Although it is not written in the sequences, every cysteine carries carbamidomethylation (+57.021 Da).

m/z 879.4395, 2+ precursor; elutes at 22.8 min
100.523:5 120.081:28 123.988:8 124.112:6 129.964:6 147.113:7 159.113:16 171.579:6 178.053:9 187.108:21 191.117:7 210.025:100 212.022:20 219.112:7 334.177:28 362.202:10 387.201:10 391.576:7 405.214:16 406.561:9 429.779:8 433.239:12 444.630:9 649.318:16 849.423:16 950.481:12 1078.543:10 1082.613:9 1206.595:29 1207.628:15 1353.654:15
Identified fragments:
147.113 y1 +K
362.202 y4 +GAS
433.239 y5 +A
649.318 y7 +TD
849.423 y9 +SI
950.481 y10 +T
1078.543 y11 +Q
1206.595 y13 +GA
1353.654 y14 +F
187.108 b2 +SV
334.177 b3 +F
405.214 b4 +A
387.201 b4-H2O
159.113 a2
191.117 internal FA-CO
219.112 internal FA
120.081 F immonium
Leading candidate: SVFAFGAQTSITDAGASK
Certainty: almost certain
Modified residues: none
Formula: C77H120N20O27
Theoretical neutral mass: 1756.8632 Da
Explained intensity: 55%
Cleavages seen: 11 of 17
Precursor neutral mass: 1756.864 Da

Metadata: Organism: Xenopus laevis. Recorded for this sample: material: egg extract replicating chromatin; fraction: band 04. Proteins were digested with trypsin. These spectra were measured on Orbitrap Fusion Lumos.